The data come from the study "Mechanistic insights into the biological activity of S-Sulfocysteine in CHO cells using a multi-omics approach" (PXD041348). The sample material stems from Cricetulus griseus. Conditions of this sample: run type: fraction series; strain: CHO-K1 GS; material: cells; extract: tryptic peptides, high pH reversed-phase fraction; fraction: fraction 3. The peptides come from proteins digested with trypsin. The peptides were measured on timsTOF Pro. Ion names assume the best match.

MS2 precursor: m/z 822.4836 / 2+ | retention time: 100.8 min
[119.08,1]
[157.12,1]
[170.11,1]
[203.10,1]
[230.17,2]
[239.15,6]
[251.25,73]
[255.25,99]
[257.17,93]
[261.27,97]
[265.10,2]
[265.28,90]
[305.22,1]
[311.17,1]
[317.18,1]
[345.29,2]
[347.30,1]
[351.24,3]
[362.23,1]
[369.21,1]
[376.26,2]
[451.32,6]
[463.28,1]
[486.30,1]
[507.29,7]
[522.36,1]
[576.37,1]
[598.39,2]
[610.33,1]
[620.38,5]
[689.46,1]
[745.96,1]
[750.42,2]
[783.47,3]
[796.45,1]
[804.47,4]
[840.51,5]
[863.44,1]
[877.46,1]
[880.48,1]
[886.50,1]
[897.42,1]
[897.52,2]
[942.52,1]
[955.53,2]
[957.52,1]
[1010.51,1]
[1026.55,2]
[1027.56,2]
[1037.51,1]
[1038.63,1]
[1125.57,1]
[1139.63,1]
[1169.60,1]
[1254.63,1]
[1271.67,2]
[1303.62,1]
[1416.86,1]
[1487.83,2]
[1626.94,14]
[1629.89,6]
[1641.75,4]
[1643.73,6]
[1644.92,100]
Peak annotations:
451.32  y1
598.39  y2
362.23  b1
463.28  b2
576.37  b3
689.46  b4
804.47  b5
Possible peptides:
1. [TMTpro]-GTLIDNQFK[TMTpro] (very likely, 90%)
PTMs: a TMTpro tag on the N-terminus and a TMTpro tag on K9
Elemental formula: C62[13C]14H124N14[15N]4O21
Theoretical neutral mass: 1642.9540 Da
Matched intensity: 3%
Precursor neutral mass: 1642.953 Da
Likely also present: [TMTpro]-AMIENFNAK[TMTpro] [z=2] - b2 507.29, b3 620.38, y4 783.47, y6 1026.55, y7 1139.63